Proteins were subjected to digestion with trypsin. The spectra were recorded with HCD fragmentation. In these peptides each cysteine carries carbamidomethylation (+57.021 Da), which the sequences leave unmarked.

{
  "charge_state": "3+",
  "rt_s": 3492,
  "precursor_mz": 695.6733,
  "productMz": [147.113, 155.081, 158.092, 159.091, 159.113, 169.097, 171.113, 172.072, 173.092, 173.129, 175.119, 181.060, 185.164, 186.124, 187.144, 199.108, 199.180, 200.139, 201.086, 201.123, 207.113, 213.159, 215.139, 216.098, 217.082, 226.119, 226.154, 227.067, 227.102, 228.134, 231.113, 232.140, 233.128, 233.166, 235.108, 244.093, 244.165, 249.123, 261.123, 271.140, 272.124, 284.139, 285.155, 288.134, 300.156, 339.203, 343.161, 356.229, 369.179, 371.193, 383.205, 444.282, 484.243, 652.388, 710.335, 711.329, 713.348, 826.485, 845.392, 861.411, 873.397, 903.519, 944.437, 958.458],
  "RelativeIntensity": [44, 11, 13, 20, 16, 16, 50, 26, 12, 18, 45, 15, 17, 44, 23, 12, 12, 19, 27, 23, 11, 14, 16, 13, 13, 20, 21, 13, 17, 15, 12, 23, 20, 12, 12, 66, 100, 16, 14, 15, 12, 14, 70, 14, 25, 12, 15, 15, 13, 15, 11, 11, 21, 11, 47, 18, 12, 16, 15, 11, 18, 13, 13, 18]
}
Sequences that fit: {"DQVAEVAVESLAYPESSYK": "almost certain, 99%"}
Modifications: none; Elemental formula: C92H141N21O34; Calculated mass: 2083.9950 Da; Precursor error: +1.5 ppm; Explained intensity: 23%; Backbone bonds with an ion: 9 of 18; Order taken from the database: D1-Q2, A4-A7, V8-L11, P14-E15, S17-Y18
Annotated peaks:
ion	m/z
y1	147.11
y3++	199.11
a2	216.10
b2-NH3	227.07
b2	244.09
internal VAE	300.16
b3	343.16
internal AEVA	371.19
y4	484.24
y6	710.34
b7	713.35
y7	873.40
y8	944.44